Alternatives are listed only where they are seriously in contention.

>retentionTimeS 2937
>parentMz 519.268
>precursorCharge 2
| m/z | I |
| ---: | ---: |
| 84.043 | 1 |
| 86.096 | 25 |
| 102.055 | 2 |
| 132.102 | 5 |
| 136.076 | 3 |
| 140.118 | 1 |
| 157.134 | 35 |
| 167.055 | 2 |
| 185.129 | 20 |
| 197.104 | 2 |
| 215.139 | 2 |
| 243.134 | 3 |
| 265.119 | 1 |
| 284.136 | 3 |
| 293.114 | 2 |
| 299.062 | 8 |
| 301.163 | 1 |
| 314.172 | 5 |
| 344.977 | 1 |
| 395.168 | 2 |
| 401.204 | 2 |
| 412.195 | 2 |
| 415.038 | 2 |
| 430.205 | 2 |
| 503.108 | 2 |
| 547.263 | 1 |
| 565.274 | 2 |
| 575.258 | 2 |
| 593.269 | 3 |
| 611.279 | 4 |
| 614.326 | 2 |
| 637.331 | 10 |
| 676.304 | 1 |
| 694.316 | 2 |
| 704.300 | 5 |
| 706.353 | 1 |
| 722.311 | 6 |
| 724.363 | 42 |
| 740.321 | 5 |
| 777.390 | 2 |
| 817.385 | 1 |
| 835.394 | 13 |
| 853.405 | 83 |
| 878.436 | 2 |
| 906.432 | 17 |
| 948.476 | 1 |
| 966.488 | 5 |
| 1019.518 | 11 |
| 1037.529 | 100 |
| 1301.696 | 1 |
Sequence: ALESGRYEL, 0.99
Intensity explained: 84%
Cleavages seen: 7 of 8
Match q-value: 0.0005
From protein: Bromodomain adjacent to zinc finger domain protein 1A (BAZ1A, Q9NRL2)
Species: Homo sapiens
Precursor neutral mass: 1036.521 Da
Order not fixed by the main ion series: G5-R6
Fragment ions:
precursor 1037.529
y7 853.405
y6 724.363
a2 157.134
immonium L/I 86.096
b2 185.129
b8 906.432
y7-H2O 835.394
y5 637.331
y8 966.488
b3 314.172
y1 132.102
y2-H2O 243.134
immonium Y 136.076
immonium E 102.055
ESGR internal 430.205
a8 878.436
YE internal 293.114
b7 777.390
b4 401.204
b6 614.326
y8-H2O 948.476
y6-H2O 706.353
SGR internal 301.163
YE-CO internal 265.119

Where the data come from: Species sampled: Homo sapiens. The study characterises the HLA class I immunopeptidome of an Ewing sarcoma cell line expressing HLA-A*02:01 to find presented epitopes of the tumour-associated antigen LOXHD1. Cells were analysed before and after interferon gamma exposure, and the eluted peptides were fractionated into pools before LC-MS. The sample: run type: fraction series; strain: SK-N-MC expressing HLA-A*02:01; material: cells; health: Ewing sarcoma; treatment: untreated; extract: HLA class I peptides (bb7.2 immunoprecipitation); fraction: 8. Undigested sample; no protease applied. Measurements were performed with Orbitrap Fusion as the instrument.